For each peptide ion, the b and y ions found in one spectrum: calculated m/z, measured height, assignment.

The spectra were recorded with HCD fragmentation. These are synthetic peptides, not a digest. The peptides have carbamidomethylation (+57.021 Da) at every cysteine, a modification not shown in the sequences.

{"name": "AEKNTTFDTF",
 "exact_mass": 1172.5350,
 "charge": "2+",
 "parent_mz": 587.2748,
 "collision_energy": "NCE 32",
 "peaks": [[166.0863, 100, "y1"], [201.0870, 19, "b2"], [267.1339, 88, "y2"], [329.1819, 7, "b3"], [382.1609, 4, "y3"], [443.2249, 17, "b4"], [454.2114, 4, "b8 2+"], [504.7353, 6, "b9 2+"], [544.2725, 14, "b5"], [645.3203, 18, "b6"], [792.3887, 9, "b7"], [907.4156, 31, "b8"], [973.4625, 19, "y8"], [1008.4633, 5, "b9"]]}

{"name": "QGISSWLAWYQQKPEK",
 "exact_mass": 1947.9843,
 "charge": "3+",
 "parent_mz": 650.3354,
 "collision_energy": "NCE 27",
 "peaks": [[147.1128, 19, "y1"], [186.0873, 12, "b2"], [276.1554, 2, "y2"], [299.1714, 18, "b3"], [373.2082, 36, "y3"], [460.7455, 19, "y7 2+"], [501.3031, 10, "y4"], [553.7851, 31, "y8 2+"], [589.3036, 50, "y9 2+"], [629.3617, 15, "y5"], [645.8457, 58, "y10 2+"], [659.3148, 3, "b6"], [738.8853, 82, "y11 2+"], [757.4203, 24, "y6"], [772.3988, 4, "b7"], [782.4014, 67, "y12 2+"], [825.9174, 100, "y13 2+"], [843.4359, 8, "b8"], [882.4594, 20, "y14 2+"], [901.9467, 3, "b15 2+"], [910.9702, 16, "y15 2+"], [920.4836, 41, "y7"], [1029.5153, 2, "b9"], [1106.5629, 24, "y8"], [1177.6000, 18, "y9"], [1290.6841, 4, "y10"]]}

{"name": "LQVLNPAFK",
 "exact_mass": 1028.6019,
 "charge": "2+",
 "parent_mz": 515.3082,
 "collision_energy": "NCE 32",
 "peaks": [[147.1128, 22, "y1"], [242.1499, 75, "b2"], [294.1812, 14, "y2"], [341.2183, 9, "b3"], [462.2711, 49, "y4"], [576.3140, 22, "y5"], [689.3981, 38, "y6"], [788.4665, 100, "y7"], [916.5251, 13, "y8"]]}

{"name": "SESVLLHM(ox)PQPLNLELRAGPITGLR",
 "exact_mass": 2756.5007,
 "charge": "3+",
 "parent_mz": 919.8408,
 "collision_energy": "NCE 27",
 "peaks": [[175.1190, 5, "y1"], [217.0819, 5, "b2"], [304.1139, 7, "b3"], [403.1823, 10, "b4"], [516.2664, 13, "b5"], [527.3300, 10, "y10 2+"], [629.3505, 5, "b6"], [766.4094, 23, "b7"], [810.4832, 11, "y15 2+"], [913.4448, 25, "b8"], [923.0389, 100, "y17 2+"], [996.5566, 19, "y18 2+"], [1065.0861, 23, "y19 2+"], [1121.6281, 9, "y20 2+"], [1178.1700, 3, "y21 2+"]]}

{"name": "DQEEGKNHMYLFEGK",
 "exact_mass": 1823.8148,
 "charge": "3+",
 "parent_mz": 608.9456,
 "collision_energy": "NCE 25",
 "peaks": [[147.1128, 14, "y1"], [204.1343, 47, "y2"], [244.0928, 50, "b2"], [333.1768, 5, "y3"], [373.1354, 12, "b3"], [469.7018, 33, "b8 2+"], [480.2453, 10, "y4"], [502.1780, 5, "b4"], [512.7497, 3, "y8 2+"], [535.2220, 22, "b9 2+"], [569.7711, 7, "y9 2+"], [593.3293, 11, "y5"], [616.7537, 12, "b10 2+"], [662.3293, 28, "y11 2+"], [673.2957, 6, "b11 2+"], [726.8506, 33, "y12 2+"], [746.8299, 3, "b12 2+"], [756.3926, 36, "y6"], [791.3719, 100, "y13 2+"], [811.3512, 29, "b13 2+"], [887.4332, 17, "y7"], [938.3962, 6, "b8"]]}

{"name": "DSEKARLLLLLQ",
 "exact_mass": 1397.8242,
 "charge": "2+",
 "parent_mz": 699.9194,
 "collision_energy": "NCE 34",
 "peaks": [[147.0764, 100, "y1"], [203.0663, 6, "b2"], [260.1605, 61, "y2"], [332.1089, 3, "b3"], [344.1747, 2, "b6 2+"], [373.2445, 4, "y3"], [400.7167, 7, "b7 2+"], [457.2587, 23, "b8 2+"], [460.2038, 1, "b4"], [486.3286, 2, "y4"], [513.8007, 55, "b9 2+"], [531.2409, 2, "b5"], [534.3686, 1, "y9 2+"], [570.3428, 44, "b10 2+"], [626.8848, 9, "b11 2+"], [642.4059, 1, "y11 2+"], [687.3420, 7, "b6"], [800.4261, 7, "b7"], [868.5978, 3, "y7"], [913.5101, 22, "b8"], [939.6349, 11, "y8"], [1026.5942, 45, "b9"], [1067.7300, 4, "y9"], [1139.6783, 61, "b10"], [1196.7725, 1, "y10"], [1252.7623, 23, "b11"]]}

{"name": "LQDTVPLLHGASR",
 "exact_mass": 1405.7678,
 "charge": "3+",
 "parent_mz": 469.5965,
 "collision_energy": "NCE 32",
 "peaks": [[175.1190, 3, "y1"], [242.1499, 13, "b2"], [262.1510, 1, "y2"], [264.1379, 11, "y5 2+"], [320.6799, 8, "y6 2+"], [333.1881, 2, "y3"], [357.1768, 3, "b3"], [377.2219, 4, "y7 2+"], [390.2096, 22, "y4"], [425.7483, 100, "y8 2+"], [458.2245, 1, "b4"], [475.2825, 8, "y9 2+"], [525.8063, 1, "y10 2+"], [527.2685, 32, "y5"], [557.2930, 1, "b5"], [583.3198, 7, "y11 2+"], [640.3525, 21, "y6"], [647.3491, 1, "y12 2+"], [654.3457, 1, "b6"], [753.4366, 9, "y7"], [850.4894, 80, "y8"], [949.5578, 3, "y9"], [1050.6055, 1, "y10"], [1165.6324, 1, "y11"]]}

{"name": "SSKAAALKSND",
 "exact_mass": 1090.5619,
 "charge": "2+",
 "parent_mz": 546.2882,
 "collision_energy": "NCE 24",
 "peaks": [[134.0448, 53, "y1"], [303.1663, 38, "b3"], [335.1198, 23, "y3"], [374.2034, 58, "b4"], [445.2405, 28, "b5"], [459.2562, 89, "y9 2+"], [463.2147, 47, "y4"], [479.7694, 51, "b10 2+"], [576.2988, 31, "y5"], [629.3617, 29, "b7"], [647.3359, 66, "y6"], [718.3730, 100, "y7"], [757.4567, 24, "b8"], [789.4101, 89, "y8"]]}